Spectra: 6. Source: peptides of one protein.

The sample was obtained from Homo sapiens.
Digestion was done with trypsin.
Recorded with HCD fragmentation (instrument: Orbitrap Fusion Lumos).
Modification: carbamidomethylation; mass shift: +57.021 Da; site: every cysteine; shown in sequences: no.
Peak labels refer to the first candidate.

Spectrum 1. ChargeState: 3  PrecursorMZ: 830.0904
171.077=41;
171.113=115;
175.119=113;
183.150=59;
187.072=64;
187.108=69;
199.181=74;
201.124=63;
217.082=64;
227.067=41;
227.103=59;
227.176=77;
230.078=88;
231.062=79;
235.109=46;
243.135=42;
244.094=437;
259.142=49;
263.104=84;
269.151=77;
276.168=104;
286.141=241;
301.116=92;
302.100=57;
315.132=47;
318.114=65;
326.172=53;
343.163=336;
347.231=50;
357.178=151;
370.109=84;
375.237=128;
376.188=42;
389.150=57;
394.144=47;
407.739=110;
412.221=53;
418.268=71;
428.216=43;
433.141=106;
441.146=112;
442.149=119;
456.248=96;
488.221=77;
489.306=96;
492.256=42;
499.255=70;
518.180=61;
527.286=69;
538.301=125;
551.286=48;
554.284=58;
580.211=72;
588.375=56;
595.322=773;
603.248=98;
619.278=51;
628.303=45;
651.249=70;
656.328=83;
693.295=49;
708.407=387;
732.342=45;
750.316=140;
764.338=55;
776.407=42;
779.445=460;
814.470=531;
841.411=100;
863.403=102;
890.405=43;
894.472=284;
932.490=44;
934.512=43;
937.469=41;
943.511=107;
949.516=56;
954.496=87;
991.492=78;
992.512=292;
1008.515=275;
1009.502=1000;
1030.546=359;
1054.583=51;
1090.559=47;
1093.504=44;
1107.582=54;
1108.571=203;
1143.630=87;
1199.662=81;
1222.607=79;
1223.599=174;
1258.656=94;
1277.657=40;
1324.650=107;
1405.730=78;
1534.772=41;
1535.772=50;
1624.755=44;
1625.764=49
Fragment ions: y4-NH3^2 (201.124); b2-NH3 (227.067); b2 (244.094); internal EGQ (315.132); internal PEV (326.172); b3 (343.163); y3 (347.231); internal FDI (376.188); y8^2 (407.739); y4 (418.268); internal EGQI (428.216); b4 (456.248); y5 (489.306); b5 (527.286); y6 (588.375); b6 (656.328); y8 (814.470); b8 (841.411); b9-NH3 (937.469); y9 (943.511); b9 (954.496); y10 (1030.546); y11 (1143.630); y12 (1258.656); y13 (1405.730); y14 (1534.772); y14 isotope (1535.772)
Sequence: DQVIAEGQIEFDISEPEVAATVK [0.99]

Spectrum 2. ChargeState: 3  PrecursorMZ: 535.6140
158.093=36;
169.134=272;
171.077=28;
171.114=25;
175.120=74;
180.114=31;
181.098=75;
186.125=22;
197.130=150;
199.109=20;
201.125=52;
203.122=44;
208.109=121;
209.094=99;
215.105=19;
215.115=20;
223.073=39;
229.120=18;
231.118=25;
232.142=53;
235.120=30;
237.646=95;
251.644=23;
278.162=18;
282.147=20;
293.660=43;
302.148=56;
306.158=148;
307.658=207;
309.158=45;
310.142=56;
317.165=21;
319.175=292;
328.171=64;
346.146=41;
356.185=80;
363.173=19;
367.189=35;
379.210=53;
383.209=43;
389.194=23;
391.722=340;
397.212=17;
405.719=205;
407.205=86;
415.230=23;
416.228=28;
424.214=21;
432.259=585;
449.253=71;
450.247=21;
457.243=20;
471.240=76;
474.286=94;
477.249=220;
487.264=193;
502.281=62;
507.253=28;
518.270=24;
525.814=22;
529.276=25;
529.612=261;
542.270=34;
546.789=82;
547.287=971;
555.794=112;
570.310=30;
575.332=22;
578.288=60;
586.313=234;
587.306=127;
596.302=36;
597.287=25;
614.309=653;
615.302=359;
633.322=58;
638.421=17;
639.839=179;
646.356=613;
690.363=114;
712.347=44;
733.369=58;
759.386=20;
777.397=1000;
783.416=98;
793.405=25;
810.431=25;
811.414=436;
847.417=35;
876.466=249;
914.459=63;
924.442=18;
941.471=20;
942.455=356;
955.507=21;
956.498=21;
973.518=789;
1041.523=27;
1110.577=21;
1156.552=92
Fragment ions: y1-NH3 (158.093); internal PV-CO (169.134); internal PT-CO (171.114); y1 (175.120); internal PT-H2O (181.098); internal PV (197.130); internal PT (199.109); internal LS (201.125); internal VM-CO (203.122); b2-H2O (208.109); b2-NH3 (209.094); internal VD (215.105); y2-NH3 (215.115); internal DL (229.120); internal VM (231.118); y2 (232.142); internal HP (235.120); y3-NH3 (302.148); internal PAH (306.158); b6-H2O^2 (307.658); b3-H2O (309.158); b3-NH3 (310.142); y3 (319.175); internal PVM (328.171); internal MVD (346.146); b7-H2O^2 (356.185); b8-H2O^2 (405.719); internal TPAH (407.205); y4-NH3 (415.230); y4 (432.259); b9-H2O^2 (471.240); b5-H2O (477.249); y9^2 (487.264); internal PAHPV (502.281); y5-H2O (529.276); precursor-H2O^3 (529.612); internal PVMVD (542.270); y10-H2O^2 (546.789); y5 (547.287); y10^2 (555.794); b11-H2O^2 (578.288); b6-H2O (614.309); internal PAHPVM (633.322); y12^2 (639.839); y6 (646.356); y13^2 (690.363); b7-NH3 (712.347); y7-H2O (759.386); y7 (777.397); b8-H2O (810.431); b8-NH3 (811.414); y8 (876.466); b9-H2O (941.471); b9-NH3 (942.455); y9-H2O (955.507); y9-NH3 (956.498); y9 (973.518); b10-NH3 (1041.523); y10 (1110.577); b11-NH3 (1156.552)
Sequence: QPTPAHPVMVDLSGR [0.99]

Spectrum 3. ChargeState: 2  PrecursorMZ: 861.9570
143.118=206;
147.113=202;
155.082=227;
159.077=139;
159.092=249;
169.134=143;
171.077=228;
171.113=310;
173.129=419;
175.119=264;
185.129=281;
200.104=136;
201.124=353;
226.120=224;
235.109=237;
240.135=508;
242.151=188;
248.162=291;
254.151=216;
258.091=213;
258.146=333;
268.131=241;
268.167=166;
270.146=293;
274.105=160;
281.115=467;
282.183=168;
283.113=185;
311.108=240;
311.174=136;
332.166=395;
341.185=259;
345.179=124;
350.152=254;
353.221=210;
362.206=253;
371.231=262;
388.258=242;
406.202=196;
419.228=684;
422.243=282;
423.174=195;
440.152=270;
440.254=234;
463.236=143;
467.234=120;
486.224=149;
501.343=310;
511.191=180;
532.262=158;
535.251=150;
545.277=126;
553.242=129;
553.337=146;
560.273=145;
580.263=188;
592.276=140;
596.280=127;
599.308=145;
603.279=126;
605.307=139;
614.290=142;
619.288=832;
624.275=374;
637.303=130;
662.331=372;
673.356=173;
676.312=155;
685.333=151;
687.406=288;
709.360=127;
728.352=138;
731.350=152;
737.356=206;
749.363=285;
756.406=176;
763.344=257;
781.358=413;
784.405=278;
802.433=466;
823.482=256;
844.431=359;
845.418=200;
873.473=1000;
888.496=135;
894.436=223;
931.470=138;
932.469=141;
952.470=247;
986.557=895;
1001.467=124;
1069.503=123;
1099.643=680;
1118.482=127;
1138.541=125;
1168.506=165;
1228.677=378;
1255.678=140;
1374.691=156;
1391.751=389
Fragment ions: y1 (147.113); b2 (185.129); b3-CH4SO (268.167); b3 (332.166); y3-NH3 (371.231); y3 (388.258); internal YEL (406.202); internal M[+15.9949]YE (440.152); y4 (501.343); internal AM[+15.9949]YE (511.191); b5-CH4SO (560.273); a5 (596.280); b5 (624.275); b6-CH4SO (673.356); y6 (687.406); a6 (709.360); b6 (737.356); y7 (802.433); y8 (873.473); y9 (986.557); y10 (1099.643); y11 (1228.677); y12 (1391.751)
Sequence: IAM[+15.9949]YELLADADIQLK [0.99]

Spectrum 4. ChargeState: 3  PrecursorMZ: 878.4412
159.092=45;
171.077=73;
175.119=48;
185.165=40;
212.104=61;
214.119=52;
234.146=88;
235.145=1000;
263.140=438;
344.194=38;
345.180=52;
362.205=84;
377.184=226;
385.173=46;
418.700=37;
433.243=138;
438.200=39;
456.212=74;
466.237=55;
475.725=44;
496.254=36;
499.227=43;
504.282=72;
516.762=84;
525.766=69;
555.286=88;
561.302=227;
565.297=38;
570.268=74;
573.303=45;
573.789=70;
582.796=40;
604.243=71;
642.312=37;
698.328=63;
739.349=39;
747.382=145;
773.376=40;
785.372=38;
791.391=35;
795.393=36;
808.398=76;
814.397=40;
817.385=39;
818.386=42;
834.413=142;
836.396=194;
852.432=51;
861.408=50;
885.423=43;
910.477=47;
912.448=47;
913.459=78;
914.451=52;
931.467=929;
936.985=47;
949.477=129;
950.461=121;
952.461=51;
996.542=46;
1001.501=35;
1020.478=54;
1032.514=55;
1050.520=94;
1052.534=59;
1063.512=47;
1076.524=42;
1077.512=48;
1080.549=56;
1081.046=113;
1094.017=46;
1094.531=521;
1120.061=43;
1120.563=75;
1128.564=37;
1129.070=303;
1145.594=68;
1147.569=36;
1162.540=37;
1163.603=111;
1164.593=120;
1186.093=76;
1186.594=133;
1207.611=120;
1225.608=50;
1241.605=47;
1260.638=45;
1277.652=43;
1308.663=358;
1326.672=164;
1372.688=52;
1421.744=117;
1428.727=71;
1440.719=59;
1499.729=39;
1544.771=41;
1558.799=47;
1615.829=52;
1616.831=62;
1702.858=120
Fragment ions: W immonium (159.092); internal NP (212.104); internal VN (214.119); y2 (234.146); a2 (235.145); b2 (263.140); y3-H2O (344.194); y3-NH3 (345.180); y3 (362.205); b3 (377.184); internal PGTE (385.173); y4 (433.243); internal PGTEA (456.212); y9^2 (466.237); y5 (504.282); y6 (561.302); internal PSWGAA (570.268); y7 (747.382); y8-NH3 (817.385); y8 (834.413); y18^2 (936.985); y19^2 (1001.501); y10-H2O (1076.524); y10-NH3 (1077.512); y21^2 (1080.549); y21^2 isotope (1081.046); y10 (1094.531); y22-H2O^2 (1120.061); y22-NH3^2 (1120.563); y22^2 (1129.070); y23^2 (1186.093); y23^2 isotope (1186.594); y11 (1207.611); y12 (1308.663); y13 (1421.744); y14 (1558.799); y15 (1615.829); y15 isotope (1616.831); b16 (1702.858)
Sequence: YVNPGTEAVSGHITIYPSWGAAQSK [0.99]

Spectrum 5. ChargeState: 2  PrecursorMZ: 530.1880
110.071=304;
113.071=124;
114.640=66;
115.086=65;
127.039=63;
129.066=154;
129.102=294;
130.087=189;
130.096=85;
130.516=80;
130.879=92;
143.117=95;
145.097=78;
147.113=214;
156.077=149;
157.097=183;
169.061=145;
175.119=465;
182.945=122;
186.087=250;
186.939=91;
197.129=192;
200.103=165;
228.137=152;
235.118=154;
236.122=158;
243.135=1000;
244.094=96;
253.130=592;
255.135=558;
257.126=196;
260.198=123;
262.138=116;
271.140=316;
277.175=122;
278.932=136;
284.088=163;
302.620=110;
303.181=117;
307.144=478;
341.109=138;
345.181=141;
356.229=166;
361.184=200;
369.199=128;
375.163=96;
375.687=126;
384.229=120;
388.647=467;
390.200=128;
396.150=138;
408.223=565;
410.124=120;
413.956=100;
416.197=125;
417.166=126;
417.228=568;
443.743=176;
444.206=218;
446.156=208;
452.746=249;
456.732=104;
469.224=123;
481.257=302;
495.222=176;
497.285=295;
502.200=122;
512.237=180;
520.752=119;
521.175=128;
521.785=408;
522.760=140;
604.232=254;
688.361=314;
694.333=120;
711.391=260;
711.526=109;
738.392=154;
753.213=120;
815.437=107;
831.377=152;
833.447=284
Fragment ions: H immonium (110.071); y1-H2O (129.102); y1-NH3 (130.087); y1 (147.113); b2 (169.061); b3 (284.088); y4^2 (302.620); y2 (307.144); b4 (341.109); y6^2 (388.647); y3 (444.206); y7^2 (446.156); precursor-H2O^2 (521.175); y4 (604.232)
Sequence: [-17.0265]-QGDGDCHCK [0.99]

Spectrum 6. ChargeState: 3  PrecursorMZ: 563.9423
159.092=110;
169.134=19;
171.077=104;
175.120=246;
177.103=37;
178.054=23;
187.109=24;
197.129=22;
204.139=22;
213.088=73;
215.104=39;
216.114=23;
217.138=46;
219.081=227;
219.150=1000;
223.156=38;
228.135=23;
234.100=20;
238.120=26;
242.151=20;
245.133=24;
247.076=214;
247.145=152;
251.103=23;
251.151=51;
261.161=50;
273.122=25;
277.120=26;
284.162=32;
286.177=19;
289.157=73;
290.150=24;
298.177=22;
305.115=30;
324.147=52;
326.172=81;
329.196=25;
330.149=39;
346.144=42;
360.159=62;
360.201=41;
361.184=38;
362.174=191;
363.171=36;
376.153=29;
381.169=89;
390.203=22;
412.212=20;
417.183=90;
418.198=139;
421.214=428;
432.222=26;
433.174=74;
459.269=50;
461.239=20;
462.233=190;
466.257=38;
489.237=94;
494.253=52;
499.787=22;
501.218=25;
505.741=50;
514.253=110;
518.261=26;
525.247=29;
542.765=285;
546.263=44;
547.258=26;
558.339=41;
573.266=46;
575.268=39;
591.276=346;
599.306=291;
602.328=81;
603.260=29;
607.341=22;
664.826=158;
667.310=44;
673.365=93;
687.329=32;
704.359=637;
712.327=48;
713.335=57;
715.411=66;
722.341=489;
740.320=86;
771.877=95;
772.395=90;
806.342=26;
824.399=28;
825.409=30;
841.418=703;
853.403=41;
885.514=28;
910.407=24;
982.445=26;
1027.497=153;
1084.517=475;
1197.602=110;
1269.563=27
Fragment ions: W immonium (159.092); y1 (175.120); internal VD-CO (187.109); internal VD (215.104); internal ML-CO (217.138); internal DM-CO (219.081); a2 (219.150); internal HL-CO (223.156); internal ML (245.133); internal DM (247.076); b2 (247.145); internal HL (251.151); y2-NH3 (273.122); y2 (290.150); internal WH (324.147); internal VDM (346.144); internal DML (360.159); y3 (361.184); b3 (362.174); internal GWH (381.169); y7-H2O^2 (412.212); internal DMLG (417.183); y7^2 (421.214); y4 (462.233); internal LGWH (494.253); y8-NH3^2 (505.741); y8^2 (514.253); y9^2 (542.765); y5-H2O (573.266); y5 (591.276); y10^2 (599.306); y11^2 (664.826); y6-NH3 (687.329); y6 (704.359); y12-H2O^2 (713.335); y12^2 (722.341); y13^2 (771.877); y7-NH3 (824.399); y7 (841.418); y8 (1027.497); y9 (1084.517); y10 (1197.602)
Sequence: FVDMLGWHLETADR [0.99]

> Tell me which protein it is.
Laminin subunit alpha-3 (LAMA3, Q16787).